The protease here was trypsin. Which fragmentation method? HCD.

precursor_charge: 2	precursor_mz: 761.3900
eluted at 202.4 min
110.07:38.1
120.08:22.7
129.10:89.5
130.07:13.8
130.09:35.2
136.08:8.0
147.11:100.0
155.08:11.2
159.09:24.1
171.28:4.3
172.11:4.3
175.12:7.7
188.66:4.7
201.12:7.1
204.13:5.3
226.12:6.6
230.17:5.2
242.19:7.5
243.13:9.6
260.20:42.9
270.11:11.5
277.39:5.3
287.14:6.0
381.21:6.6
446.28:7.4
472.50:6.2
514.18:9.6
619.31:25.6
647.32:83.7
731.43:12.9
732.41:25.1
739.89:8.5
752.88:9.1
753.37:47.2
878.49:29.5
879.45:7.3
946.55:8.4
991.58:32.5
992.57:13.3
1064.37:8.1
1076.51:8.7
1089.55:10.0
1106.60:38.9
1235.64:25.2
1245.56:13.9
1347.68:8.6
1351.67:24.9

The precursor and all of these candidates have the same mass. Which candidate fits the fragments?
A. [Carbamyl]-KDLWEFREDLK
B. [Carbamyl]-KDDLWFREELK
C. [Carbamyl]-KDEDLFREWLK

Final answer: C, [Carbamyl]-KDEDLFREWLK.

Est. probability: 0.99
Annotation: y1 (147.11) | y1-H2O (129.10) | y2 (260.20) | y8 (1106.60) | y1-NH3 (130.09) | y7 (991.58) | y6 (878.49) | y9 (1235.64) | W immonium (159.09) | F immonium (120.08) | b9-NH3 (1245.56) | y5 (731.43) | b2-NH3 (270.11) | b4-NH3 (514.18) | precursor-NH3 2+ (752.88) | b8 (1076.51) | y2-H2O (242.19) | y3 (446.28) | b2 (287.14) | b1 (172.11)